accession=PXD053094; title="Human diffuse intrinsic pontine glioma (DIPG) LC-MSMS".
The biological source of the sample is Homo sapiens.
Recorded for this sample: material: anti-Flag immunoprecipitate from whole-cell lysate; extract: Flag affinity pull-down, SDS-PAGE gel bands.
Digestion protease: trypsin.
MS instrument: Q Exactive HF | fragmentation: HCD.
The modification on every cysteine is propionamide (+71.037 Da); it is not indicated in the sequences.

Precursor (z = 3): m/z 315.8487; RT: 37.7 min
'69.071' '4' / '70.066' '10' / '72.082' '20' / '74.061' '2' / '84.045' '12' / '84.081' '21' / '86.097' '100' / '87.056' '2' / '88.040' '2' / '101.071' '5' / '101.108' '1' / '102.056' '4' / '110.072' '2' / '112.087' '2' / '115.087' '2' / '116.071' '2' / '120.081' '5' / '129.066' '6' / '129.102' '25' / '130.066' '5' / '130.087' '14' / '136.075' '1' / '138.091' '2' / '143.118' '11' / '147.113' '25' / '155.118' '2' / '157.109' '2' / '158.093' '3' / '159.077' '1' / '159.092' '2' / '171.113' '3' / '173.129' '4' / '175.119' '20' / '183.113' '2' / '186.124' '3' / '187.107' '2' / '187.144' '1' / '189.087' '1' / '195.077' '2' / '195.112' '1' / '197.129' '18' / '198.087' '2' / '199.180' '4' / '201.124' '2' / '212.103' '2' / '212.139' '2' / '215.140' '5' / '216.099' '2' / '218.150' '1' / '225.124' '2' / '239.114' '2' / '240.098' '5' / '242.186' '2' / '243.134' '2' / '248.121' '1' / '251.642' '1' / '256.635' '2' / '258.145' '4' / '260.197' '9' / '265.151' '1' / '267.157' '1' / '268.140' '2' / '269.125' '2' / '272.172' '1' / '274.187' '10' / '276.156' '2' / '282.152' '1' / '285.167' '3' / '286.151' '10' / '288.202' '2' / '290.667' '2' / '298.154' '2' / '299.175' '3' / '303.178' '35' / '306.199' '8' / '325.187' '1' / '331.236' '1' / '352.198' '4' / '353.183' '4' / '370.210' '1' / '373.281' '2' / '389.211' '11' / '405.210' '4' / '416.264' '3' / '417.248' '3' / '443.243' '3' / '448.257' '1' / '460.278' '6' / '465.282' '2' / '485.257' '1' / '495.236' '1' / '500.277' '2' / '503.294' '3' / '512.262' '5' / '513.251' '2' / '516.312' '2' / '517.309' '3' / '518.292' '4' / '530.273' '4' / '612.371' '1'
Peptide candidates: {"KWQSIQR": "highly likely, 95%"}
Modifications: none
Formula: C42H68N14O11
Theoretical neutral mass: 944.5192 Da
Precursor mass error: +5.4 ppm
Backbone bonds with an ion: 5 of 6
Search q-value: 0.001
Source protein: Formin-binding protein 4 (FNBP4, Q8N3X1)
Protein positions: 949-955
Residues whose order the peaks leave open: K1-W2
Annotated peaks: imm. Q-NH3 (84.045); imm. K-NH3 (84.081); imm. L/I (86.097); imm. Q (101.071); a1 (101.108); imm. R-NH3 (112.087); y1-H2O (157.109); b2++ (158.093); imm. W (159.092); y1 (175.119); b4-H2O++ (256.635); y2-H2O (285.167); y2-NH3 (286.151); b2-NH3 (298.154); y2 (303.178); y3 (416.264); b3 (443.243); y4 (503.294); b4-H2O (512.262); b4-NH3 (513.251); b4 (530.273)